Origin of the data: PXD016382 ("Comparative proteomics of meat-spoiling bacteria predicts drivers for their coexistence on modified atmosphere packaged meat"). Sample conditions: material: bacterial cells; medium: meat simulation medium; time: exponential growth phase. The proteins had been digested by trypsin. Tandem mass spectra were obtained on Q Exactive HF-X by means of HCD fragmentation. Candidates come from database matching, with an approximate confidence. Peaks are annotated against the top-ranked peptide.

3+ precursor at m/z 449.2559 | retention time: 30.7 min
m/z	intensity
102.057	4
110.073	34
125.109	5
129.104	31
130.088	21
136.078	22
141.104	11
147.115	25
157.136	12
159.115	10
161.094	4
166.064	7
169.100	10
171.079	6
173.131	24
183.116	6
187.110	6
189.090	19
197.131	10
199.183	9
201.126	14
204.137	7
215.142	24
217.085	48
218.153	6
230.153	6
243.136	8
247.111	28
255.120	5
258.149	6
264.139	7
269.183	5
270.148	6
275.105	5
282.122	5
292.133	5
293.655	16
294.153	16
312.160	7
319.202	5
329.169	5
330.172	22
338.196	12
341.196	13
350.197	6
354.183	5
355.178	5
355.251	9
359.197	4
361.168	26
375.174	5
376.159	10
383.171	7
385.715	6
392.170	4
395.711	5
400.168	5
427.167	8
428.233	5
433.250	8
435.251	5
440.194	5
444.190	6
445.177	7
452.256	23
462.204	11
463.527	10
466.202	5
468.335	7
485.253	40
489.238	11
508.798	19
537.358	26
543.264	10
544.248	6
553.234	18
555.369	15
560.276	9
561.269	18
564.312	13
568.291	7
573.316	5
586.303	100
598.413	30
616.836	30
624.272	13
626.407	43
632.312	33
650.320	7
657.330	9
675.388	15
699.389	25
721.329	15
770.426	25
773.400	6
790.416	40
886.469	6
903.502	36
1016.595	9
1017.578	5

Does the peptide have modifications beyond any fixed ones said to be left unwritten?
No.

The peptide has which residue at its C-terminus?
It is lysine (K).

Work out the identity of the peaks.
147.115: y1 | 218.153: y2 | 319.202: y3 | 433.250: y4 | 675.388: y6 | 338.196: y6^2+ | 790.416: y7 | 395.711: y7^2+ | 903.502: y8 | 452.256: y8^2+ | 1016.595: y9 | 508.798: y9^2+ | 573.316: y10^2+ | 616.836: y11^2+ | 201.126: b2 | 330.172: b3 | 129.104: y1-H2O | 130.088: y1-NH3 | 886.469: y8-NH3 | 564.312: y10-H2O^2+ | 183.116: b2-H2O | 312.160: b3-H2O | 173.131: a2 | 102.057: imm E

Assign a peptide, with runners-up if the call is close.
LSEIIDNKNTAK, firm
Another precursor seems to contribute: RVVISAPASGDM[Oxidation]K (3+), giving 294.153: y2 | 355.251: b3 | 466.202: y4 | 468.335: b4 | 553.234: y5 | 555.369: b5 | 624.272: y6 | 626.407: b6 | 721.329: y7